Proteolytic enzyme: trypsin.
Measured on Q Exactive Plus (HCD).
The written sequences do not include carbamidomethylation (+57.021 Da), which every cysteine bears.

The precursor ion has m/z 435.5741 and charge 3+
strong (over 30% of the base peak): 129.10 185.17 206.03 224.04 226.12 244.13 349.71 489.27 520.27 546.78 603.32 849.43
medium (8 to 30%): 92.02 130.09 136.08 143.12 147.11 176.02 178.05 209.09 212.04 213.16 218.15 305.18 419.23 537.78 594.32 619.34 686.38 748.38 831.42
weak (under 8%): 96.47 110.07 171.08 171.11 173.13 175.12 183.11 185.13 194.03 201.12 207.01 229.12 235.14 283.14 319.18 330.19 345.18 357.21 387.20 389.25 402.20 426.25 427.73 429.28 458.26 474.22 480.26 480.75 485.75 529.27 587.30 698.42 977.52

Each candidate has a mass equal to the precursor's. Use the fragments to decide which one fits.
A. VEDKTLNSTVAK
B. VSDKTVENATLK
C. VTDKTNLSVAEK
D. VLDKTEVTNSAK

Best fit: D
Matched fragment ions of the b and y series: 6 for A, 2 for B, 3 for C and 14 for D.

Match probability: 0.99
Assignments:
129.10  y1-H2O
130.09  y1-NH3
147.11  y1
185.17  a2
201.12  y2-NH3
213.16  b2
218.15  y2
229.12  internal-LD
244.13  internal-DK
305.18  y3
345.18  internal-DKT
357.21  internal-LDK
402.20  y4-NH3
419.23  y4
458.26  internal-LDKT
474.22  internal-DKTE
480.26  y9-H2O(2+)
480.75  y9-NH3(2+)
489.27  y9(2+)
520.27  y5
537.78  y10-H2O(2+)
546.78  y10(2+)
594.32  y11-H2O(2+)
603.32  y11(2+)
619.34  y6
686.38  b6
748.38  y7
831.42  y8-H2O
849.43  y8
977.52  y9